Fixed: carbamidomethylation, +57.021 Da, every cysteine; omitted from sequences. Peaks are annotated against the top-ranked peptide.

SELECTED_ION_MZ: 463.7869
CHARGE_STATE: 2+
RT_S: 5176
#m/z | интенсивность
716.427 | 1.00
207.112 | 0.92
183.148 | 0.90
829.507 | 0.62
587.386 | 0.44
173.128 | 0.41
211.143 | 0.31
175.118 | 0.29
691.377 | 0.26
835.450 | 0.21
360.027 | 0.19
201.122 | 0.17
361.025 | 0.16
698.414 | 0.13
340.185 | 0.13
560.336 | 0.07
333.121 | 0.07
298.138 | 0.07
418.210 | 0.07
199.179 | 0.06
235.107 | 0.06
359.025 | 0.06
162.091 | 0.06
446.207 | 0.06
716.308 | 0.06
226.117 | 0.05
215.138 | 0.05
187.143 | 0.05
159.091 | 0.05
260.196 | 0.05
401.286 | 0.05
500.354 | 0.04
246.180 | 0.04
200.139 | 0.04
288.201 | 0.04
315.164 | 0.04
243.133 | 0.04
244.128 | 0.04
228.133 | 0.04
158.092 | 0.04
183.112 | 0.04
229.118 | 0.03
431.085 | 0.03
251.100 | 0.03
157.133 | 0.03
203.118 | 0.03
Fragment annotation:
- 175.12: y1
- 288.20: y2
- 401.29: y3
- 500.35: y4
- 587.39: y5
- 716.43: y6
- 829.51: y7
- 211.14: b2
- 340.19: b3
- 158.09: y1-NH3
- 698.41: y6-H2O
- 183.15: a2
- 215.14: int LE-CO
- 243.13: int LE
Candidate: PLESVLLR (prob. 99%)
Modifications: none
Elemental formula: C42H75N11O12
Precursor error: -0.5 ppm
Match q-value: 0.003
Measured neutral mass: 925.559 Da

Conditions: Cleaved with trypsin. The mass spectrometer used for acquisition was Q Exactive.